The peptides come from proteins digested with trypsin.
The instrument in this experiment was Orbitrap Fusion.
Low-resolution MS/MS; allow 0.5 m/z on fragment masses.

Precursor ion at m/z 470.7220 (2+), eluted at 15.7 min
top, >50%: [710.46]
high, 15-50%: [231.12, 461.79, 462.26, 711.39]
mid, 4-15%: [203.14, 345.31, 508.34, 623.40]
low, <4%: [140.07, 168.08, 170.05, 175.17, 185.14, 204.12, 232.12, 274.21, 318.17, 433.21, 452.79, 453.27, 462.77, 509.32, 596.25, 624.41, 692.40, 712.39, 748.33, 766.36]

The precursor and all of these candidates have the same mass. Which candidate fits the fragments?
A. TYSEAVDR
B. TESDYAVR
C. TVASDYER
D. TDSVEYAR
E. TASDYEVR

B
A count of matched b and y ions gives 3 for A, 11 for B, 2 for C, 2 for D and 3 for E.

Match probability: 99%
Assigned peaks: y1 175.17, a2 203.14, b2 231.12, y2 274.21, b3 318.17, y3 345.31, b4 433.21, parent-H2O++ 461.79, y4 508.34, y4 isotope 509.32, b5 596.25, y5 623.40, y5 isotope 624.41, y6-H2O 692.40, y6 710.46, y6 isotope 711.39, b7-H2O 748.33, b7 766.36